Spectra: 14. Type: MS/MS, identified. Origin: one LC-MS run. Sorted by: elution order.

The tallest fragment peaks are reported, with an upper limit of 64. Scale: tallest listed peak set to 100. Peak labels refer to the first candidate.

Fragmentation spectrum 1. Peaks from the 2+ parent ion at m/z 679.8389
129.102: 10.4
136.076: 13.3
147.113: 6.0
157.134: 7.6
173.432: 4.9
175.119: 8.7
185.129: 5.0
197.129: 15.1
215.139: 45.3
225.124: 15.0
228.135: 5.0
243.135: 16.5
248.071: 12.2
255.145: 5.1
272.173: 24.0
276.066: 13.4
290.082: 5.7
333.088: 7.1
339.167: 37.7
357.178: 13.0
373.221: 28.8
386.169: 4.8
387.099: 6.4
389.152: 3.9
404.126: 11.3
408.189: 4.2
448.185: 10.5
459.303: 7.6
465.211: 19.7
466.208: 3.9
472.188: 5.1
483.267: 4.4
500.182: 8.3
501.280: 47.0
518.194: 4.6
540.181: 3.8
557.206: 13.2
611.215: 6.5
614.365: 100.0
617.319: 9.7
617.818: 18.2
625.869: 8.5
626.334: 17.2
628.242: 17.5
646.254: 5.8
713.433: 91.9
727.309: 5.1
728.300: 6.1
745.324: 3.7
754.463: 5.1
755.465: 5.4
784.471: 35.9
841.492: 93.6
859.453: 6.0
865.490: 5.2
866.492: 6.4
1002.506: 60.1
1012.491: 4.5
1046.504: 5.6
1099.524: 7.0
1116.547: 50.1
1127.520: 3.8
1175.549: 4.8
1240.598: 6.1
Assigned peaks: y1 = 175.12, y2 = 272.17, y3 = 373.22, y4 = 501.28, y5 = 614.37, y6 = 713.43, y7 = 784.47, y8 = 841.49, y9 = 1002.51, y10 = 1116.55, b2 = 243.14, b3 = 357.18, b4 = 518.19, b6 = 646.25, b7 = 745.32, y2-NH3 = 255.15, y4-H2O = 483.27, y10-NH3 = 1099.52, b2-H2O = 225.12, b3-H2O = 339.17, b4-H2O = 500.18, b5-H2O = 557.21, b6-H2O = 628.24, b7-H2O = 727.31, b7-NH3 = 728.30, a2 = 215.14, internal LN = 228.14, internal NC[+58.0055]-CO = 248.07, internal NC[+58.0055] = 276.07, internal C[+58.0055]GA = 290.08, internal NC[+58.0055]G = 333.09, internal LNC[+58.0055] = 389.15, internal NC[+58.0055]GA = 404.13
Candidates, best first:
#1 ELNC[+58.0055]GAVIQTPR (strong)
Source protein: CD5 antigen-like (Cd5l, Q9QWK4); Residues: 67-78

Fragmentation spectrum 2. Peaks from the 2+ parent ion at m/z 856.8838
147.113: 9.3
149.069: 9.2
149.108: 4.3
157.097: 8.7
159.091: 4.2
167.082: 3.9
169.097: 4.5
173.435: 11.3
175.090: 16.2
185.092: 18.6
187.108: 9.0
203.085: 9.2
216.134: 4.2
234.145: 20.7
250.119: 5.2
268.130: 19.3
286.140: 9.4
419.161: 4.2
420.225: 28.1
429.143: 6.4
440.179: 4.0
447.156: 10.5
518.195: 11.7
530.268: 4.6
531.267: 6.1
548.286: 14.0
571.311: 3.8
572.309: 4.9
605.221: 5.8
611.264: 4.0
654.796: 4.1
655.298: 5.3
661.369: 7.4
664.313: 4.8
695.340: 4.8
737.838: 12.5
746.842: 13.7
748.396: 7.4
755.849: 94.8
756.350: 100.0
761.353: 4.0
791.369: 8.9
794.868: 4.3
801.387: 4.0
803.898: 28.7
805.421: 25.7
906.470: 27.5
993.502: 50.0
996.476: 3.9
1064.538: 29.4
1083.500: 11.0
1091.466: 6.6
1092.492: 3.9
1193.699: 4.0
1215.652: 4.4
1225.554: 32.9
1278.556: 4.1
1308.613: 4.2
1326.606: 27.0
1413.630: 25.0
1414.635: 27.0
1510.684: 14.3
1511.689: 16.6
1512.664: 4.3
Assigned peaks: y1 = 147.11, y2 = 234.15, y3 = 420.23, y4 = 548.29, y5 = 661.37, y6 = 748.40, y7 = 805.42, y8 = 906.47, y9 = 993.50, y10 = 1064.54, y11 = 1225.55, y12 = 1326.61, y13 = 1413.63, y14 = 1510.68, y14^2 = 755.85, y15^2 = 791.37, b2 = 203.09, y2-H2O = 216.13, y4-H2O = 530.27, y12-H2O^2 = 654.80, y12-NH3^2 = 655.30, y14-H2O^2 = 746.84, a2 = 175.09, internal PS-CO = 157.10, internal PS-H2O = 167.08, internal AP = 169.10, internal PS = 185.09, internal PST-H2O = 268.13, internal PST = 286.14, internal PSTC[+58.0055] = 447.16, internal PSTC[+58.0055]A = 518.20, internal PSTC[+58.0055]AS = 605.22, immonium W = 159.09, y14^2 M+1 = 756.35, y13 M+1 = 1414.64, y14 M+1 = 1511.69
Candidates, best first:
#1 MAPSTC[+58.0055]ASTGSLQWSK (strong)
Source protein: Disintegrin and metalloproteinase domain-containing protein 10 (Adam10, O35598); Residues: 603-618

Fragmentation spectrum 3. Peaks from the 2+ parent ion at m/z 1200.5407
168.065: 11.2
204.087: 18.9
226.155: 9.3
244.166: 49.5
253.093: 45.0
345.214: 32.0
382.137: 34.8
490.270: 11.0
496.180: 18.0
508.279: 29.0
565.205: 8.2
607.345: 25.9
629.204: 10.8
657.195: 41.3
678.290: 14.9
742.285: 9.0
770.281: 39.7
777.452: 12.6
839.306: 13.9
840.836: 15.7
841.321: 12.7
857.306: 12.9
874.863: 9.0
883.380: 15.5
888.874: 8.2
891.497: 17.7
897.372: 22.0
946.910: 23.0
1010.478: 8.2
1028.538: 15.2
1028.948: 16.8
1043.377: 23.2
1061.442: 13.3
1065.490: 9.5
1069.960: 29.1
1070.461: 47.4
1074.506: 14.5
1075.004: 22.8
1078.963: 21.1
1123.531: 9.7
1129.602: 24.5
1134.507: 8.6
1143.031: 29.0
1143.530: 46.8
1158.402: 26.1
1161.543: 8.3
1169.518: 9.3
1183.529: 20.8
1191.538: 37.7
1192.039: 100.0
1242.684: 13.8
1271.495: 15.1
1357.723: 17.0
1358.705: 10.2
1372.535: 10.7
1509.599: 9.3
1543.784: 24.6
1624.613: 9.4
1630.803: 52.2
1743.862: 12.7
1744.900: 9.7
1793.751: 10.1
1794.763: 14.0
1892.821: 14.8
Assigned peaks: y2 = 244.17, y3 = 345.21, y4 = 508.28, y5 = 607.35, y7 = 777.45, y8 = 891.50, y10 = 1129.60, y11 = 1242.68, y12 = 1357.72, y14 = 1543.78, y15 = 1630.80, y19^2 = 1074.51, y20^2 = 1143.03, b2 = 253.09, b3 = 382.14, b4 = 496.18, b5 = 657.20, b6 = 770.28, b7 = 857.31, b9 = 1043.38, b10 = 1158.40, b11 = 1271.50, b12 = 1372.54, b13 = 1509.60, b15^2 = 840.84, b16 = 1793.75, b16^2 = 897.37, b17 = 1892.82, b17^2 = 946.91, b19^2 = 1078.96, y2-H2O = 226.16, y4-H2O = 490.27, y19-H2O^2 = 1065.49, y20-NH3^2 = 1134.51, b7-H2O = 839.31, b16-NH3^2 = 888.87, b19-H2O^2 = 1069.96, b19-NH3^2 = 1070.46, a5 = 629.20, a6 = 742.29, precursor-H2O^2 = 1191.54, precursor-NH3^2 = 1192.04, y19^2 M+1 = 1075.00, y20^2 M+1 = 1143.53, y12 M+1 = 1358.71, b16 M+1 = 1794.76
Candidates, best first:
#1 DHENC[+58.0055]ISGEDITHNGIVYTPK (strong)
Source protein: Pregnancy zone protein (Pzp, Q61838); Residues: 638-658

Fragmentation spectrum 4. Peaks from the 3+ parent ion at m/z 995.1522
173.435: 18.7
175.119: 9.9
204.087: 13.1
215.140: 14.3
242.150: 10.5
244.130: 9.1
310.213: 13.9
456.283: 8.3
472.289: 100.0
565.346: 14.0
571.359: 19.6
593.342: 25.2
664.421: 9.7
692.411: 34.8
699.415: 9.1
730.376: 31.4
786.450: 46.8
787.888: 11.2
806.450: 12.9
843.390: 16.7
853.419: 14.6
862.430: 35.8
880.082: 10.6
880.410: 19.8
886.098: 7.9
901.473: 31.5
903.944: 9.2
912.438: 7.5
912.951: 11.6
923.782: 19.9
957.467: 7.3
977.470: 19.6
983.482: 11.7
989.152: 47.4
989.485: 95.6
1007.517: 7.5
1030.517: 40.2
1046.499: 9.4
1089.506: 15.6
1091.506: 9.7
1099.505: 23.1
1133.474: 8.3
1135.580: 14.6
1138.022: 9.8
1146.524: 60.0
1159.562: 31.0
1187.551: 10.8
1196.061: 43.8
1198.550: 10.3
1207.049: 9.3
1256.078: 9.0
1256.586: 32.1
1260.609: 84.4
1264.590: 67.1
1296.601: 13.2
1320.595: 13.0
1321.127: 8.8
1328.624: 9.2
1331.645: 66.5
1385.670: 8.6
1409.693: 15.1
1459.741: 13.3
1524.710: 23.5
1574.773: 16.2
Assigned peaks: y1 = 175.12, y4 = 472.29, y5 = 571.36, y6 = 699.42, y7 = 786.45, y8 = 901.47, y9 = 1030.52, y10 = 1159.56, y11 = 1260.61, y12 = 1331.65, y13 = 1459.74, y13^2 = 730.38, y14 = 1574.77, y14^2 = 787.89, y19^2 = 1089.51, y20^2 = 1146.52, y21^2 = 1196.06, y22^2 = 1264.59, y23^2 = 1328.62, y24^3 = 923.78, y25^3 = 957.47, b2 = 215.14, b4 = 456.28, b5 = 593.34, b6 = 692.41, b7 = 806.45, b10 = 1135.58, b11 = 1296.60, b12 = 1409.69, b13 = 1524.71, b15^2 = 862.43, b16^2 = 912.95, b17^2 = 977.47, b19^2 = 1099.51, b21^2 = 1207.05, b22^2 = 1256.59, y20-NH3^2 = 1138.02, y21-NH3^2 = 1187.55, y22-NH3^2 = 1256.08, b3-H2O = 310.21, b15-H2O^2 = 853.42, b16-H2O^2 = 903.94, b21-NH3^2 = 1198.55, a5 = 565.35, a6 = 664.42, precursor-H2O^3 = 989.15, precursor-NH3^3 = 989.49, internal LQ = 242.15, internal DK = 244.13
Candidates, best first:
#1 LTLQHVNSNQC[+58.0055]LDKATEEDSQVPSIR (strong)
Source protein: Polypeptide N-acetylgalactosaminyltransferase 1 (Galnt1, O08912); Residues: 513-538

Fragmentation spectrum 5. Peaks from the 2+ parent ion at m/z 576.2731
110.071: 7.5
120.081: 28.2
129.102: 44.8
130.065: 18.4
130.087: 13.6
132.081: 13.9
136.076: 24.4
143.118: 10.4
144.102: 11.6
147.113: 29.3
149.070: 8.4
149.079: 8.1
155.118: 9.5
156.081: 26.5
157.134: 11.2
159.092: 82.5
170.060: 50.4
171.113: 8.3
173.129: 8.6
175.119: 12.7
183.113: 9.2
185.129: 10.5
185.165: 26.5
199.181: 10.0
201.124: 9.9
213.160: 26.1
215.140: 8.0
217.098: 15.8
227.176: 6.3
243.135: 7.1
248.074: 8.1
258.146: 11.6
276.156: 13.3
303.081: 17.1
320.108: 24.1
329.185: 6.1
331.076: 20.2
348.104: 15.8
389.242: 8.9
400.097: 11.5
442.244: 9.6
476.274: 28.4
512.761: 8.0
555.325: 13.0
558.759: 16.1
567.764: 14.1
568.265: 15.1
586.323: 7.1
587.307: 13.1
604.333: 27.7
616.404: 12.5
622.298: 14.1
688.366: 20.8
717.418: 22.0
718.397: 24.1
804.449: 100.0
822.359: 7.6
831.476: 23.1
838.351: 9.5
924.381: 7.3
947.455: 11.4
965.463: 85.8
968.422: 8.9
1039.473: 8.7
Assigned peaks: y1 = 147.11, y2 = 276.16, y3 = 389.24, y4 = 476.27, y5 = 604.33, y6 = 717.42, y7 = 804.45, y8 = 965.46, b2 = 348.10, y1-H2O = 129.10, y1-NH3 = 130.09, y2-H2O = 258.15, y5-H2O = 586.32, y5-NH3 = 587.31, y8-H2O = 947.46, a2 = 320.11, precursor-NH3^2 = 567.76, internal SI-CO = 173.13, internal SI-H2O = 183.11, internal SI = 201.12, internal LE-CO = 215.14, internal LE = 243.14, internal SIQ = 329.19, immonium W = 159.09, precursor-NH3^2 M+1 = 568.27
Candidates, best first:
#1 WC[+58.0055]SIQSLEK (strong)
Source protein: Lactosylceramide 4-alpha-galactosyltransferase (A4galt, Q67BJ4); Residues: 267-275

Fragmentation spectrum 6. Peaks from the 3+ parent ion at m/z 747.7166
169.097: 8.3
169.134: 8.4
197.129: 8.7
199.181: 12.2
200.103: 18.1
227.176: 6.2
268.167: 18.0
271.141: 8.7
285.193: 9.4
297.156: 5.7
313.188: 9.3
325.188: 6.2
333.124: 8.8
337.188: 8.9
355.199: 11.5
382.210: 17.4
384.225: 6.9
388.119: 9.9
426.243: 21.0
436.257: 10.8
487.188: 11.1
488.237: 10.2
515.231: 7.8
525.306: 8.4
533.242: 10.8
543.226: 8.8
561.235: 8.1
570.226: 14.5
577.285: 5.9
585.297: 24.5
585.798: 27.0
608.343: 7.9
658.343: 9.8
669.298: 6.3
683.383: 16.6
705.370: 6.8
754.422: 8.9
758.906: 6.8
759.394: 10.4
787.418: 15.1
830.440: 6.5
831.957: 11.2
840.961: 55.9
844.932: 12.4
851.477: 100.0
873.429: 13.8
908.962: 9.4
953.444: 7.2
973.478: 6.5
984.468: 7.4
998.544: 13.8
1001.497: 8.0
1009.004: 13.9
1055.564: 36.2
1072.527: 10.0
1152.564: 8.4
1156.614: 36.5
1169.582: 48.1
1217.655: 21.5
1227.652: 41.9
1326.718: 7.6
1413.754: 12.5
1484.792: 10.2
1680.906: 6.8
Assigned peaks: y6 = 683.38, y7 = 754.42, y8 = 851.48, y8^2 = 426.24, y9 = 998.54, y10 = 1055.56, y11 = 1156.61, y12 = 1227.65, y13 = 1326.72, y14 = 1413.75, y15 = 1484.79, y17 = 1680.91, y17^2 = 840.96, b3 = 200.10, b6 = 561.24, y17-H2O^2 = 831.96, b6-H2O = 543.23, a6 = 533.24, internal PA = 169.10, internal PV-CO = 169.13, internal PV = 197.13, internal PVA = 268.17, internal PVAS = 355.20, internal PVASVA = 525.31
Candidates, best first:
#1 AAGC[+58.0055]SIPVASVATGFPAGQTHLK (strong)
Source protein: Deoxyribose-phosphate aldolase (Dera, Q91YP3); Residues: 115-137

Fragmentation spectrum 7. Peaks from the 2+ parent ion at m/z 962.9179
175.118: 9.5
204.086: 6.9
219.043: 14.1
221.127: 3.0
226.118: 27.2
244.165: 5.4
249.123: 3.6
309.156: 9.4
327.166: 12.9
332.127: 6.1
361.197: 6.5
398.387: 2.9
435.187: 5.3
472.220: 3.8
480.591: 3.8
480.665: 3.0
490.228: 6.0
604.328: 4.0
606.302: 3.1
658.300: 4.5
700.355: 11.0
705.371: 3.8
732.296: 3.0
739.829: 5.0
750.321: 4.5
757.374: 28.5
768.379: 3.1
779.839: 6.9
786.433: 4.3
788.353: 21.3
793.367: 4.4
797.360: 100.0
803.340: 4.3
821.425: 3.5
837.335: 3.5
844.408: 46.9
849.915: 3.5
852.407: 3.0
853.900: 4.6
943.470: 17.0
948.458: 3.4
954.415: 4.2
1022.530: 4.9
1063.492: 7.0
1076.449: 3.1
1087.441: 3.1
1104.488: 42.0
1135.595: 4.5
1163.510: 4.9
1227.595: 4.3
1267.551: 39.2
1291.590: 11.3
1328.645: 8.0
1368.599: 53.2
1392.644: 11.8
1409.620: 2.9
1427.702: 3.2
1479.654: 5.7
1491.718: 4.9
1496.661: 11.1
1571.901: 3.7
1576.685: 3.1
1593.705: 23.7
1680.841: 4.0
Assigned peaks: y1 = 175.12, y2 = 361.20, y5 = 700.36, y6 = 757.37, y7 = 844.41, y8 = 943.47, y9 = 1104.49, y10 = 1267.55, y11 = 1368.60, y12 = 1496.66, y13 = 1593.71, y13^2 = 797.36, y14^2 = 853.90, b2 = 219.04, b3 = 332.13, y12-H2O^2 = 739.83, y13-NH3 = 1576.69, y13-H2O^2 = 788.35, b7-H2O = 803.34, precursor-NH3^2 = 954.42, internal PQ = 226.12, internal PQT-H2O = 309.16, internal PQT = 327.17, internal PQTY = 490.23, internal PQTYC[+58.0055]V = 750.32
Candidates, best first:
#1 C[+58.0055]GLPQTYC[+58.0055]VSGPNQWR (strong)
Source protein: Dysferlin (Dysf, Q9ESD7); Residues: 1688-1703

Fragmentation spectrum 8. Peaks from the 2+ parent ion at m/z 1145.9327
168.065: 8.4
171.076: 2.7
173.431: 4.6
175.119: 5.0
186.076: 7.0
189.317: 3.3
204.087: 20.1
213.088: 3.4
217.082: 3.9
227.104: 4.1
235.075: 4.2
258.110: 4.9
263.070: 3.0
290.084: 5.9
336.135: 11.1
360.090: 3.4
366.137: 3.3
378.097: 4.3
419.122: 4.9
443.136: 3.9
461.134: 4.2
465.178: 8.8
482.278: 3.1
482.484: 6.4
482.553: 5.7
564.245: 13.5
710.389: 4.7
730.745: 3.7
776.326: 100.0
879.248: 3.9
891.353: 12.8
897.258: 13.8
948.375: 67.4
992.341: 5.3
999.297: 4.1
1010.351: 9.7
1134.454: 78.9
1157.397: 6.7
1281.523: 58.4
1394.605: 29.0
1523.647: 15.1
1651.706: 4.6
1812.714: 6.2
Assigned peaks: y1 = 175.12, y2 = 336.14, y3 = 465.18, y4 = 564.25, y6 = 776.33, y7 = 891.35, y8 = 948.38, y9 = 1134.45, y10 = 1281.52, y11 = 1394.61, y12 = 1523.65, y13 = 1651.71, y14 = 1812.71, b2 = 263.07, b7 = 897.26, b8 = 1010.35, b4-H2O = 461.13, b7-H2O = 879.25, b8-H2O = 992.34, a2 = 235.08, internal DP = 213.09, internal SE = 217.08, internal QE = 258.11, internal C[+58.0055]Q = 290.08, internal C[+58.0055]SE-H2O = 360.09, internal C[+58.0055]SE = 378.10, internal EC[+58.0055]Q = 419.12
Candidates, best first:
#1 TC[+58.0055]SEC[+58.0055]QELFWGDPDVEC[+58.0055]R (strong)
Source protein: Laminin subunit beta-1 (Lamb1, P02469); Residues: 1113-1130

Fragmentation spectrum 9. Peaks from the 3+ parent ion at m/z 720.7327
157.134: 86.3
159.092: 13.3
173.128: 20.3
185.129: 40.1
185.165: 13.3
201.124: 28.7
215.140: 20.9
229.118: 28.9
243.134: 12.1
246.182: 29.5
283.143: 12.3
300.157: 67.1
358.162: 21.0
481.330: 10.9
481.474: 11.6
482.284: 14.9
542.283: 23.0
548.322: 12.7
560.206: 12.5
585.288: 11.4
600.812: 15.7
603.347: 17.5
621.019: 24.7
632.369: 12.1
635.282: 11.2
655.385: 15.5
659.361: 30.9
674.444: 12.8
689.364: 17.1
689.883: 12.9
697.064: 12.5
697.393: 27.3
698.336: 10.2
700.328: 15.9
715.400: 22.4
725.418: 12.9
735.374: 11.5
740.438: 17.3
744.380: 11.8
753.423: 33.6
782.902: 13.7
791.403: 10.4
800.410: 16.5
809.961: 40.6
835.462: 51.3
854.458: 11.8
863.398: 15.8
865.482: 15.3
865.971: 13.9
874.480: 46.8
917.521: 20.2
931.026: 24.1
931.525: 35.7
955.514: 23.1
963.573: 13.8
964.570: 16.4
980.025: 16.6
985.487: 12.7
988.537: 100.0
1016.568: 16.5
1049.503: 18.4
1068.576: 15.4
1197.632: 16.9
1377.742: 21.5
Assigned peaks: y2 = 246.18, y6 = 674.44, y7 = 835.46, y8 = 963.57, y8^2 = 482.28, y10^2 = 603.35, y12 = 1377.74, y12^2 = 689.36, y13^2 = 753.42, y14^2 = 809.96, y15^2 = 874.48, y16^2 = 931.03, y16^3 = 621.02, y17^2 = 988.54, y17^3 = 659.36, y18^3 = 697.06, b2 = 185.13, b3 = 300.16, b5 = 542.28, b9 = 955.51, b11 = 1197.63, b14^2 = 800.41, y15-H2O^2 = 865.48, y15-NH3^2 = 865.97, y17-NH3^2 = 980.03, b13-NH3^2 = 735.37, b14-H2O^2 = 791.40, a2 = 157.13, internal LD-CO = 201.12, internal LT = 215.14, internal LD = 229.12, internal LE = 243.13, internal DLE = 358.16, y18^3 M+1 = 697.39, y16^2 M+1 = 931.53, y8 M+1 = 964.57
Candidates, best first:
#1 ALDLELKGDIEKC[+58.0055]LTTIVK (strong)
Source protein: Annexin A1 (Anxa1, P10107); Residues: 251-269

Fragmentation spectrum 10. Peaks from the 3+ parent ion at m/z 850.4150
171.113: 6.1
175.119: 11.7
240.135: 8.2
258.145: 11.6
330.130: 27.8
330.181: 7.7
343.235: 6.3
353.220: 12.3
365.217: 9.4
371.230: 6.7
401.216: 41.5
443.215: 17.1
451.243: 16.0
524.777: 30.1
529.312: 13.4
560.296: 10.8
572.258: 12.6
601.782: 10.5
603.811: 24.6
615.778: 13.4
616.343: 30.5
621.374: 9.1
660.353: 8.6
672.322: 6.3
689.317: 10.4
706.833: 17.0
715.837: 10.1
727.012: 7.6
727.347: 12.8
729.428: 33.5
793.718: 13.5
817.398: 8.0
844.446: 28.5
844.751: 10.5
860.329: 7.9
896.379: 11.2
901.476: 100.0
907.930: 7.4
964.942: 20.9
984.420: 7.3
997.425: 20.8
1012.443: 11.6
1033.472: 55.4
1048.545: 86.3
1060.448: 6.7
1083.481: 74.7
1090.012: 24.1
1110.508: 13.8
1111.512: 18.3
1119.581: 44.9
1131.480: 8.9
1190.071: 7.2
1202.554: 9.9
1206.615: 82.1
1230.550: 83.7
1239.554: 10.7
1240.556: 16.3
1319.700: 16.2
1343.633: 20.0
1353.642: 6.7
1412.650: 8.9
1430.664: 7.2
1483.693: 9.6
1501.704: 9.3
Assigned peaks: y1 = 175.12, y3 = 401.22, y4 = 529.31, y5 = 616.34, y6 = 729.43, y6^2 = 365.22, y8 = 901.48, y8^2 = 451.24, y9 = 1048.55, y9^2 = 524.78, y10 = 1119.58, y10^2 = 560.30, y11 = 1206.62, y11^2 = 603.81, y12 = 1319.70, y12^2 = 660.35, y17^2 = 964.94, y18^2 = 1033.47, y19^2 = 1090.01, y21^2 = 1190.07, y21^3 = 793.72, y22^3 = 817.40, b2 = 171.11, b3 = 258.15, b4 = 371.23, b6 = 621.37, b9 = 1012.44, b10 = 1083.48, b11 = 1230.55, b11^2 = 615.78, b12 = 1343.63, b12^2 = 672.32, b13 = 1430.66, b13^2 = 715.84, b14 = 1501.70, b3-H2O = 240.14, b4-H2O = 353.22, b13-H2O = 1412.65, b13-H2O^2 = 706.83, b14-H2O = 1483.69, a4 = 343.24, a11 = 1202.55, precursor-NH3^3 = 844.75
Candidates, best first:
#1 VASILHDDC[+58.0055]AFLSAFGDLSKPER (strong)
Source protein: Endoplasmic reticulum resident protein 44 (Erp44, Q9D1Q6); Residues: 181-203

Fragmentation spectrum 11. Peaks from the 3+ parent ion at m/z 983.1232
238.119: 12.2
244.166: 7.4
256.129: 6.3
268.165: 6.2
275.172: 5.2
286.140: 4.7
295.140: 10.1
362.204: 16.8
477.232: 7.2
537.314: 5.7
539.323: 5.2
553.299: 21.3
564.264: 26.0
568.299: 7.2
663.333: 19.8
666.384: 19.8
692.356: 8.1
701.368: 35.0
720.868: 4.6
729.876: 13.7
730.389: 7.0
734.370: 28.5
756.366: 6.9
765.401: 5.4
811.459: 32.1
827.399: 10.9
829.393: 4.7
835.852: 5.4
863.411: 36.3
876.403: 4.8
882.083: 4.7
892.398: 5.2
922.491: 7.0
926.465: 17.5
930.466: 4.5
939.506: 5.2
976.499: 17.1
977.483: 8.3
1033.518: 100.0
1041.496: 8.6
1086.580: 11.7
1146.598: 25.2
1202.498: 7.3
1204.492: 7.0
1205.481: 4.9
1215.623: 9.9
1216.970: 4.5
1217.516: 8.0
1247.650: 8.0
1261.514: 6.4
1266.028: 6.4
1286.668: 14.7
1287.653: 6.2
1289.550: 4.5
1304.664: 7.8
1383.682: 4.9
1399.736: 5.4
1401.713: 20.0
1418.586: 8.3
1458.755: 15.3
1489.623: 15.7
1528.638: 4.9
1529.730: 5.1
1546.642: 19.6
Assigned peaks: y3 = 275.17, y4 = 362.20, y5 = 477.23, y6 = 564.26, y7 = 663.33, y8 = 734.37, y9 = 863.41, y10 = 976.50, y11 = 1033.52, y12 = 1146.60, y13 = 1247.65, y14 = 1304.66, y15 = 1401.71, y15^2 = 701.37, y16 = 1458.76, y16^2 = 729.88, y17^2 = 765.40, b3 = 286.14, b6 = 553.30, b7 = 666.38, b8 = 827.40, b9 = 926.47, b10 = 1041.50, b12 = 1289.55, b13 = 1418.59, b14 = 1489.62, b15 = 1546.64, y14-H2O = 1286.67, y14-NH3 = 1287.65, y15-H2O^2 = 692.36, y16-H2O^2 = 720.87, b15-H2O = 1528.64, internal PGT-H2O = 238.12, internal PGT = 256.13, internal PGI = 268.17, internal PGTLGL = 539.32, y16^2 M+1 = 730.39
Candidates, best first:
#1 VGEPGILC[+58.0055]VDC[+58.0055]SEAGPGTLGLEAVSDSGAK (strong)
Source protein: Filamin-B (Flnb, Q80X90); Residues: 1148-1177

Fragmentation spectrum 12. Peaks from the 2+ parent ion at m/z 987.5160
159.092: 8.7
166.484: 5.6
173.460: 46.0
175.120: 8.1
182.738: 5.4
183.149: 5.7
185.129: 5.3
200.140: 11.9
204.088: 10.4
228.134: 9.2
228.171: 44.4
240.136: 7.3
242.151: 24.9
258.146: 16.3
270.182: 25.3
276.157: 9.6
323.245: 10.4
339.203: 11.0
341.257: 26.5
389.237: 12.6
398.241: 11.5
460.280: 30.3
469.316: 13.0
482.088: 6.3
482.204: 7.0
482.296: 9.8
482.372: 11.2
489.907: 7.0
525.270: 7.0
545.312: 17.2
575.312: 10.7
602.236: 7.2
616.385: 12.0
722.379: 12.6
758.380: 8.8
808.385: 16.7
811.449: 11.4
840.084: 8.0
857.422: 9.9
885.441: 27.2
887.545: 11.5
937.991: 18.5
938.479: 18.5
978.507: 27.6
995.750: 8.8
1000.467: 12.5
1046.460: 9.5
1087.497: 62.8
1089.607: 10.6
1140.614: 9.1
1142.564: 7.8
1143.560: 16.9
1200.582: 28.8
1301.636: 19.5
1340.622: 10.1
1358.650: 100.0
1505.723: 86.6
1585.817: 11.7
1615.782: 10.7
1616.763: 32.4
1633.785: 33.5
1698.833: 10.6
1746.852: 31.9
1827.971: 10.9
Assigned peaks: y2 = 276.16, y3 = 389.24, y4 = 460.28, y5 = 575.31, y6 = 722.38, y7 = 885.44, y8 = 1000.47, y9 = 1087.50, y10 = 1200.58, y11 = 1301.64, y12 = 1358.65, y13 = 1505.72, y14 = 1633.79, y15 = 1746.85, y16^2 = 937.99, b2 = 228.17, b3 = 341.26, b4 = 469.32, b5 = 616.39, b8 = 887.55, b10 = 1089.61, b10^2 = 545.31, b14 = 1585.82, y2-H2O = 258.15, y12-H2O = 1340.62, y14-H2O = 1615.78, y14-NH3 = 1616.76, y14-H2O^2 = 808.39, b3-H2O = 323.25, precursor-H2O^2 = 978.51, internal AL = 185.13, internal IQ = 242.15, y16^2 M+1 = 938.48
Candidates, best first:
#1 VKIQFGTLSDYFDALEK (very strong)
Error: +1.4 ppm; Backbone bonds with an ion: 15 of 16; Source protein: Alpha-mannosidase 2 (Man2a1, P27046); Residues: 456-472; Stretches of unproven order: E16-K17

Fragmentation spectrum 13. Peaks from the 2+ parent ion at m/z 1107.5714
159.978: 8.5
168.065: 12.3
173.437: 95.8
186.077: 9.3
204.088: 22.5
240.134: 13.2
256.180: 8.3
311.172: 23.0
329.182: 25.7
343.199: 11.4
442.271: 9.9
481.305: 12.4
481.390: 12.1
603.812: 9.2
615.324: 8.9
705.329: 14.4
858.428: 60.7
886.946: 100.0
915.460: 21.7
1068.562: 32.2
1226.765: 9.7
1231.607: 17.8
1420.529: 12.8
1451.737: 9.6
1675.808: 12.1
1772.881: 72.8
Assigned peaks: y6 = 858.43, y8 = 1068.56, y14 = 1772.88, y14^2 = 886.95, b4 = 329.18, b5 = 442.27, b3-H2O = 240.13, b4-H2O = 311.17, internal PPEAFY = 705.33
Candidates, best first:
#1 GVTALPPEAFYPIPWQNWK (strong)
Error: -1.2 ppm; Backbone bonds with an ion: 4 of 18; Source protein: Lactosylceramide 4-alpha-galactosyltransferase (A4galt, Q67BJ4); Residues: 281-299; Stretches of unproven order: G1-A4, P6-Y11, P12-I13, P14-K19

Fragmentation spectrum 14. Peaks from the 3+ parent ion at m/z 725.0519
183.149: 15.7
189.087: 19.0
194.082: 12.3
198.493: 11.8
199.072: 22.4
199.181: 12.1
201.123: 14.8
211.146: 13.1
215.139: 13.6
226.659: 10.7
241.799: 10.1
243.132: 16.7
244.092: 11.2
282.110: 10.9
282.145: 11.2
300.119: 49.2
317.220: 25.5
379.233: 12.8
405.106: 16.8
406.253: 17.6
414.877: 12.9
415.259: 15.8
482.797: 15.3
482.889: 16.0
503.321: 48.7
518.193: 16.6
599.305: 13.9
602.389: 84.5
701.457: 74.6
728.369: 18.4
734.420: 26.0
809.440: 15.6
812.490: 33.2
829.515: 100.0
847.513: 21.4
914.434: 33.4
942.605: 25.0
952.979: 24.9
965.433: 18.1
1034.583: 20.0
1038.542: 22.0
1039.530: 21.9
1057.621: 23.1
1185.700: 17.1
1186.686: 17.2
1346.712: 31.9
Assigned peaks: y3 = 317.22, y5 = 503.32, y6 = 602.39, y7 = 701.46, y8 = 829.52, y8^2 = 415.26, y9 = 942.61, y10 = 1057.62, y12 = 1185.70, y13 = 1346.71, y8-NH3 = 812.49, y8-H2O^2 = 406.25, b2-H2O = 199.07, b3-H2O = 300.12, b8-H2O = 809.44, a2 = 189.09, internal PL-CO = 183.15, internal LS = 201.12, internal PL = 211.15, internal GAD = 244.09, internal C[+58.0055]GAD = 405.11, y12 M+1 = 1186.69
Candidates, best first:
#1 DTTPLSVLC[+58.0055]GADIQVVSVGIK (strong)
Source protein: Collagen alpha-1(VI) chain (Col6a1, Q04857); Residues: 736-756

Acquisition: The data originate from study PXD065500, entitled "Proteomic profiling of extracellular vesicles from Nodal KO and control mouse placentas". Organism of origin: Mus musculus. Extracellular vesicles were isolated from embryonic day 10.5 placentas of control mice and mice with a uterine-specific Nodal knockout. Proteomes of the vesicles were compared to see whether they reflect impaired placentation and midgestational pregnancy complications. Conditions of this sample: material: placental extracellular vesicles; time: embryonic day 10.5; extract: size exclusion chromatography EVs, gel band. Proteins were subjected to digestion with trypsin. Analysis was carried out on Orbitrap Fusion.